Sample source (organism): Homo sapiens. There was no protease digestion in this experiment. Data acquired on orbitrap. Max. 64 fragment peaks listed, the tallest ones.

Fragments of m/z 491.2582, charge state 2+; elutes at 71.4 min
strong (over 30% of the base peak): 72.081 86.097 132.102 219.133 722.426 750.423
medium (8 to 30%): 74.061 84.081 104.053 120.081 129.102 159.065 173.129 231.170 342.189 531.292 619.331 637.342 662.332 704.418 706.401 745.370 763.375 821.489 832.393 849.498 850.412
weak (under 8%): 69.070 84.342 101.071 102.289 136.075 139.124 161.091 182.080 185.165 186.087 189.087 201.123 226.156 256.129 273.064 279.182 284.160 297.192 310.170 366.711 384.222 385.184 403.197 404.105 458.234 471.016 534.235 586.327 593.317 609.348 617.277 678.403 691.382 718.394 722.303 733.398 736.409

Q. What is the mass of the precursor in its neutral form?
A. The neutral mass is 980.502 Da, from (m/z − 1.00728) × 2.

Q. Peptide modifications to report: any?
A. No.

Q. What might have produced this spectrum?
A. KPASFMTSI, 99%

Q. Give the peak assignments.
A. imm(L/I) 86.097; y1 132.102; y2 219.133; b6 662.332; b5 531.292; b7-H2O 745.370; b7 763.375; imm(M) 104.053; b8 850.412; imm(F) 120.081; imm(K-NH3) 84.081; b8-H2O 832.393; imm(T) 74.061; y2-H2O 201.123; int(PASFM) 534.235; int(PASF) 403.197; int(PAS) 256.129; b4 384.222; b3 297.192; b2 226.156; b3-H2O 279.182

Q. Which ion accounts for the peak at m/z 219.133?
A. m/z 219.133: y2, the last 2 residues (SI), charge 1+.